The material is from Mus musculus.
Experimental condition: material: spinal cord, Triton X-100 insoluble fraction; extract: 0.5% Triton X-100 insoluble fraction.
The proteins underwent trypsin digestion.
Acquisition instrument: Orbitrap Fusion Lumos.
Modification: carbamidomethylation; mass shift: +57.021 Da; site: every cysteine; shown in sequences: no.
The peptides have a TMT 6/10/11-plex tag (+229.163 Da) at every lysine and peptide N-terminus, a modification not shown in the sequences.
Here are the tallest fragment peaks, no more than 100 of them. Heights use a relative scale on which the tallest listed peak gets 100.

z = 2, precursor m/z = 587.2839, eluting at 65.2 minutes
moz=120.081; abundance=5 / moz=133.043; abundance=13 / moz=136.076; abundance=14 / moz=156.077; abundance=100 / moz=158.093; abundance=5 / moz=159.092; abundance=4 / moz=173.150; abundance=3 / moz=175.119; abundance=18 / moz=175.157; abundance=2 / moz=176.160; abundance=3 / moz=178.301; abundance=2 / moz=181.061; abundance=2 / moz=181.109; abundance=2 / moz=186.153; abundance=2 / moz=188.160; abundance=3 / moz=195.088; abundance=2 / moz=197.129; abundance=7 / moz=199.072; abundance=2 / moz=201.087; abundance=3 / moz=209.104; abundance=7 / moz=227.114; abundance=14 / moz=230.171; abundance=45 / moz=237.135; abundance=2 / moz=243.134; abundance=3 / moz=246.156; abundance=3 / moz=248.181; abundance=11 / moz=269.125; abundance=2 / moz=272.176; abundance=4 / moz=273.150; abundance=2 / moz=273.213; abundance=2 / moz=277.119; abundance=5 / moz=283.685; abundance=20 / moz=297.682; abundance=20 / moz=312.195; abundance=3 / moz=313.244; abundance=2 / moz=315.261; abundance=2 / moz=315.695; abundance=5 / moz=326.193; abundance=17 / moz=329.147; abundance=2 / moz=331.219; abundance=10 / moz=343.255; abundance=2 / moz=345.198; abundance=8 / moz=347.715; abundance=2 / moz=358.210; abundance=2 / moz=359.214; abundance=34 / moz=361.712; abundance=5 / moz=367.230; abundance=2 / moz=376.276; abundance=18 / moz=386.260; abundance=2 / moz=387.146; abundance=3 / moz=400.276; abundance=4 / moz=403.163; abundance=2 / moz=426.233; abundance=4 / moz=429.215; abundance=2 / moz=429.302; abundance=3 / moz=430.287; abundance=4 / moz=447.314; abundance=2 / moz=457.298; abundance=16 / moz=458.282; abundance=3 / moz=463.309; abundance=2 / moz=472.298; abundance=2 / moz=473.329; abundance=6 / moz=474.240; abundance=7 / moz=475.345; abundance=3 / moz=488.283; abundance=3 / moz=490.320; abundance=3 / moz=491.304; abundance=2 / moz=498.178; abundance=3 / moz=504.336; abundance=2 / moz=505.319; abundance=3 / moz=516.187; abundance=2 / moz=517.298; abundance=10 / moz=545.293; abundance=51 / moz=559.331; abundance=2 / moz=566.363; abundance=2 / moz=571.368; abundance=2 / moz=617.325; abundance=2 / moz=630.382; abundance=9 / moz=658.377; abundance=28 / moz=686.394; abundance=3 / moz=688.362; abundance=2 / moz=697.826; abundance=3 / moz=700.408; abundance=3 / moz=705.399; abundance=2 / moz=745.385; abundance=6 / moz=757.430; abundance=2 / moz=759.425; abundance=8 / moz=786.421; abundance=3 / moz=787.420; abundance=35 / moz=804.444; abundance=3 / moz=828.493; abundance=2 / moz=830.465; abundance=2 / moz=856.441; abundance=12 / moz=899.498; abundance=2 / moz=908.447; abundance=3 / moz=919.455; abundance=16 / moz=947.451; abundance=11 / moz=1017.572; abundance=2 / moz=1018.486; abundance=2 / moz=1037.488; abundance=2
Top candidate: EWIECAH
Conf.: very high, 98%
Mods: only the fixed ones
Molecular formula: C49[13C]4H77N12[15N]O15S
Error: +3.8 ppm
Matched intensity: 54%
Bonds covered: 6 of 6
Taxon: Mus musculus
Measured neutral mass: 1172.553 Da
Termini: one end was not made by the enzyme
Peak identities:
- 133.04: imm. C(cam)
- 156.08: y1+
- 159.09: imm. W
- 209.10: y2-H2O+
- 227.11: y2+
- 230.17: whole tag
- 243.13: IE internal
- 331.22: a1+
- 359.21: b1+
- 387.15: y3+
- 403.16: IEC internal
- 429.22: WIE internal
- 498.18: y4-H2O+
- 516.19: y4+
- 517.30: a2+
- 545.29: b2+
- 630.38: a3+
- 658.38: b3+
- 759.43: a4+
- 787.42: b4+
- 919.46: a5+
- 947.45: b5+
- 1018.49: b6+